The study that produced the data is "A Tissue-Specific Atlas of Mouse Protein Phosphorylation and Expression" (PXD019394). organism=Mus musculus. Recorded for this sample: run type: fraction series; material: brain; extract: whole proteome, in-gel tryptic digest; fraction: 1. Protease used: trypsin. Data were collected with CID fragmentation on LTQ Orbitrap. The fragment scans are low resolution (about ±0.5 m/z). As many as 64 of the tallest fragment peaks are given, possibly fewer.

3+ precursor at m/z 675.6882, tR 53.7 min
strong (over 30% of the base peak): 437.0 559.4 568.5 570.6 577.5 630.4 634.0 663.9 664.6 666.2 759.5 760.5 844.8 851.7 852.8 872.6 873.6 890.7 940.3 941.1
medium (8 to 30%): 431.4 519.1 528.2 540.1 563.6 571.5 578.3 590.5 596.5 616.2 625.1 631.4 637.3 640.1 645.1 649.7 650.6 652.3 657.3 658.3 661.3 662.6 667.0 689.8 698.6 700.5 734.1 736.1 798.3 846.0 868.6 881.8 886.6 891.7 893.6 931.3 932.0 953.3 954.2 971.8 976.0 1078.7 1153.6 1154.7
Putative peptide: (cam)-EDLDKVEPAVIEAQNAVK (confidence 0.15); EDLD(cam)KVEPAVIEAQNAVK (confidence 0.15); ED(cam)LDKVEPAVIEAQNAVK (confidence 0.15); E(cam)DLDKVEPAVIEAQNAVK (confidence 0.10)
Measured neutral mass: 2024.043 Da
Matched peaks, taking the likeliest candidate:
431.4,y4
437.0,y8++
528.2,b9++
559.4,y5
568.5,b10-H2O++
570.6,y11++
577.5,b10++
625.1,b11-H2O++
630.4,y6
631.4,y6 iso1
634.0,b11++
698.6,b12++
734.1,b13++
759.5,y7
760.5,y7 iso1
798.3,b14++
872.6,y8
873.6,y8 iso1
886.6,b7
890.7,b16++
940.3,b17++
971.8,y9
1153.6,b10